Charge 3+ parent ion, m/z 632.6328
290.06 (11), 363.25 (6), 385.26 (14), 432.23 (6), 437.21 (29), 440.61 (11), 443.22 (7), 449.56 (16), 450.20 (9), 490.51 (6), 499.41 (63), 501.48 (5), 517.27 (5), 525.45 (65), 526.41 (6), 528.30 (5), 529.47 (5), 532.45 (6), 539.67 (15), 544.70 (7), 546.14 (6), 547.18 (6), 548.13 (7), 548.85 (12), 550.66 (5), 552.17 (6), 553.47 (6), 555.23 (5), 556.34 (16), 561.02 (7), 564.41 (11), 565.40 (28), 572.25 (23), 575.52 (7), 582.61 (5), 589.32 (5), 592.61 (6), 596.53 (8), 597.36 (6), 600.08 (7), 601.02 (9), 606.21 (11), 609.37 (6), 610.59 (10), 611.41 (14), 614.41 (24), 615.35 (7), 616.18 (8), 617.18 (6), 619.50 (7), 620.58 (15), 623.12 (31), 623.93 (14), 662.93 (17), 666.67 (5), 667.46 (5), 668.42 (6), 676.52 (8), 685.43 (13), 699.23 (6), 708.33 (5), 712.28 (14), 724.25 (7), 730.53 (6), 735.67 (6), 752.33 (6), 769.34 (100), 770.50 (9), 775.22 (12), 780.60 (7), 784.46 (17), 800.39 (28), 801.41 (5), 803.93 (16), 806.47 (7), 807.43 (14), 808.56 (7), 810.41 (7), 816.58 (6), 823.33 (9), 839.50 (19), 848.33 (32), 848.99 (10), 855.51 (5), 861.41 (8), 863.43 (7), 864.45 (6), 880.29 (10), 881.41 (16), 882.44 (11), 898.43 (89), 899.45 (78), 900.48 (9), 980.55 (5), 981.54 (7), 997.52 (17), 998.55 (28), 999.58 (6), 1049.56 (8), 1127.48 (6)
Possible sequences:
* SLQNELDVVEGM[+15.9949]QFDR	99%
Molecular formula: C79H126N22O30S
Mass error: +1.8 ppm
Share of listed intensity explained: 48%
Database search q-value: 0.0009
Observed mass: 1894.877 Da
Ion assignments:
290.06  y2
385.26  y6++
437.21  y3
443.22  b4
499.41  y8++
548.85  y9++
564.41  b10++
565.40  y4
572.25  b5
606.21  y10++
662.93  y11++
685.43  b6
712.28  y5
752.33  y6-NH3
769.34  y6
770.50  y6 13C
784.46  y13++
800.39  b7
801.41  b7 13C
803.93  b14++
839.50  y14-H2O++
848.33  y14++
861.41  b15++
881.41  y7-NH3 or b8-H2O
898.43  y7
997.52  y8
998.55  b9
999.58  b9 13C
1127.48  b10

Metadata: Filter protein extraction (SDS, sonication, TCA precipitation), SDS-PAGE with ten gel slices per lane, in-gel trypsin digestion; C18 nanoLC (82 min gradient) on LTQ Orbitrap Elite, CID top 20 DDA. The sample: organism: groundwater microbial community; material: filtered groundwater biomass; setting: high-CO2 cold-water geyser groundwater; extract: SDS protein extract, in-gel tryptic digest. The protein sample was treated with trypsin for digestion. Acquired on LTQ Orbitrap Elite with CID. Fragment m/z values are accurate only to about 0.5.